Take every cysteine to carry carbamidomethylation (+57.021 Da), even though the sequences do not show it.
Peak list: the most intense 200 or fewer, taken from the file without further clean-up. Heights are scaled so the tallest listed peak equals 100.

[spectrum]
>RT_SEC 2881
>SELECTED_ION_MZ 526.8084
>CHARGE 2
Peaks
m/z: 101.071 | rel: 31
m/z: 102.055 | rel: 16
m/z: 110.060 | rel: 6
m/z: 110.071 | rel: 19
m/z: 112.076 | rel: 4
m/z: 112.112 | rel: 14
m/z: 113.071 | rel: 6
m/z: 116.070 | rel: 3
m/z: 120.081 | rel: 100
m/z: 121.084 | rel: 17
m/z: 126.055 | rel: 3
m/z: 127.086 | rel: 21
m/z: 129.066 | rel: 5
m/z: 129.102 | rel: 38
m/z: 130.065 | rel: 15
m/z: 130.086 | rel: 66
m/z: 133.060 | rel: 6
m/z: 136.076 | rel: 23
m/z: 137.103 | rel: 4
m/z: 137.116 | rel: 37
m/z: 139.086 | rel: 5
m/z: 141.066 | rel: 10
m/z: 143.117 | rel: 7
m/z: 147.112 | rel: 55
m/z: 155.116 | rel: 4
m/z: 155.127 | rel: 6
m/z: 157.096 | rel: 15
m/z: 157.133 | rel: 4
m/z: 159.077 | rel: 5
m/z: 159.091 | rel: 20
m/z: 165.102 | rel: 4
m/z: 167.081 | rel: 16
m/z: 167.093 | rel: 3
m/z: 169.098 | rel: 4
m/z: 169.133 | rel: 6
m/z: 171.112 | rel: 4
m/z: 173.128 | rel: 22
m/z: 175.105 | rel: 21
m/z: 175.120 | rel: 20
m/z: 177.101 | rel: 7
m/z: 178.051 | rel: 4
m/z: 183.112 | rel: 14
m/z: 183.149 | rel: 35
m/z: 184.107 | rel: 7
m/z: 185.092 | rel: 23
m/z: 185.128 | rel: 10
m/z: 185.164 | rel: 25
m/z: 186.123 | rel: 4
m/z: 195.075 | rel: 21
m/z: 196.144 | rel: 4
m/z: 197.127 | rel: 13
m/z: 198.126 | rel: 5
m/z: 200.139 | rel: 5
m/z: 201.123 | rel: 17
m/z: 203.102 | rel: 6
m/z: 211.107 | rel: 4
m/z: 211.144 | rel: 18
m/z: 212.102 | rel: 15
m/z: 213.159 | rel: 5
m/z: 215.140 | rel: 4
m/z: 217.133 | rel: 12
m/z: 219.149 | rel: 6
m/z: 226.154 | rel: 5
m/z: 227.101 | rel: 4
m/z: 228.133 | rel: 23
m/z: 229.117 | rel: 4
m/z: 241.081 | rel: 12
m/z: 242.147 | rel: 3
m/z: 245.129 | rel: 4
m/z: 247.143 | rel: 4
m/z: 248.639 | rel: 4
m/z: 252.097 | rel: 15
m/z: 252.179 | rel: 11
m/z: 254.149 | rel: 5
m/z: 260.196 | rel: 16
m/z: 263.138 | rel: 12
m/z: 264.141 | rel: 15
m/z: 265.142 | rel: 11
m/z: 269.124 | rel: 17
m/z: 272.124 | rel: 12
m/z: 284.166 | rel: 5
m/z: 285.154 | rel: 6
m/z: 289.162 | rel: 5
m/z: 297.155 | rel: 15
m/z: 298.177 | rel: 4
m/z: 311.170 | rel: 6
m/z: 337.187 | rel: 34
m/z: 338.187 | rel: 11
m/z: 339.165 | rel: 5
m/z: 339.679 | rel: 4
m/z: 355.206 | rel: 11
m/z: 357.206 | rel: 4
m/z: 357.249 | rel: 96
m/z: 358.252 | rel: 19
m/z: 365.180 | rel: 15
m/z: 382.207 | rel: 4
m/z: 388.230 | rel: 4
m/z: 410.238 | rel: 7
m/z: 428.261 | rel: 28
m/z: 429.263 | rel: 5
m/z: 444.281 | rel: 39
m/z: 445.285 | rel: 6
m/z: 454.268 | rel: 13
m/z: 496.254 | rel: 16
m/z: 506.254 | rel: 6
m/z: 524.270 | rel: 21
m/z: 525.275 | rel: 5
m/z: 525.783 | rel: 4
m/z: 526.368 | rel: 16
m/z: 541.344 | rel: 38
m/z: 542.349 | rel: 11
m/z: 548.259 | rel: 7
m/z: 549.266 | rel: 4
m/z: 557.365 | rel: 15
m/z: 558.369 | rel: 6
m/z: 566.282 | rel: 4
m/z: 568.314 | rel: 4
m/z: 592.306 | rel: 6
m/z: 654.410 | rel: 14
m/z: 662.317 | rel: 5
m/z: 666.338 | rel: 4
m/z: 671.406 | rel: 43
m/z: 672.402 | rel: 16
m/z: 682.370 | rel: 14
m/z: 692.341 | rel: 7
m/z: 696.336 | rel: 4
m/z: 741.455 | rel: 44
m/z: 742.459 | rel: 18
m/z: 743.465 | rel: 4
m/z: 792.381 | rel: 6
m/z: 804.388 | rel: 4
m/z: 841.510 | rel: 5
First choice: (+26)-QGGLNLSPLK
Posterior probability: 75%
Other possibilities: another sequence or form [25%]
Neutral mass: 1051.602 Da
Peak identities: 101.071 Q immonium, 127.086 a1, 129.102 y1-H2O, 130.086 y1-NH3, 147.112 y1, 184.107 a2, 195.075 b2-NH3, 212.102 b2, 228.133 GGL internal, 252.097 b3-NH3, 260.196 y2, 269.124 b3, 285.154 GLN internal, 298.177 LSP internal, 357.249 y3, 358.252 y3 isotope, 365.180 b4-NH3, 382.207 b4, 444.281 y4, 445.285 y4 isotope, 496.254 b5, 557.365 y5, 558.369 y5 isotope, 592.306 b6-NH3, 671.406 y6, 841.510 y8

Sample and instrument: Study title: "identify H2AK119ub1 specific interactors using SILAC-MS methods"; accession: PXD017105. This sample is of Homo sapiens origin. Recorded for this sample: strain: HEK293T; material: nuclear extract pull-down; extract: mononucleosome pull-down, in-gel digest; bait: H2AK119ub1 mononucleosome and unmodified H2A mononucleosome mixed. The digest was prepared with trypsin. The mass spectrometer used was Q Exactive, with HCD as the fragmentation method.